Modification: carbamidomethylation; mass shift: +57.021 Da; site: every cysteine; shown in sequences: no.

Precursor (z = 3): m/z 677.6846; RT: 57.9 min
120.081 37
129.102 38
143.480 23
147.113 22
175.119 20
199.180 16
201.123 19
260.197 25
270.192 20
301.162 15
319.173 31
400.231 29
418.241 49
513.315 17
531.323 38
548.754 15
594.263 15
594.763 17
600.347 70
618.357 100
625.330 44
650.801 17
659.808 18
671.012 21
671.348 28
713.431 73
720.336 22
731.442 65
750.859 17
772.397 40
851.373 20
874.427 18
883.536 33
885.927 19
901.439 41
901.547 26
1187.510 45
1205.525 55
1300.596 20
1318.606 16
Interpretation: RIPEEFES(-h2o)CGLLSIVGSR
Match confidence: likely
Could also be: RIPEEFESCGLLS(-h2o)IVGSR - unlikely
The fragments leave the site open.
From protein: Condensin complex subunit 1 (dpy-28, Q9U2M1); Precursor neutral mass: 2030.032 Da
Peak identities (top candidate): {"175.119": "y1", "319.173": "y3", "418.241": "y4", "531.323": "y5", "618.357": "y6", "731.442": "y7", "901.547": "y9", "270.192": "b2", "625.330": "b5", "772.397": "b6", "901.439": "b7", "1187.510": "b10", "594.263": "b10^2", "1300.596": "b11", "650.801": "b11^2", "750.859": "b13^2", "301.162": "y3-H2O", "400.231": "y4-H2O", "513.315": "y5-H2O", "600.347": "y6-H2O", "713.431": "y7-H2O", "883.536": "y9-H2O", "201.123": "LS internal", "120.081": "imm. F", "594.763": "b10^2+i"}

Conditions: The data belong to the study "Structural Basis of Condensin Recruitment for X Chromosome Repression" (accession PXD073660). organism=Caenorhabditis elegans. The peptides result from digestion with trypsin. Measurements were performed with Orbitrap Ascend as the instrument.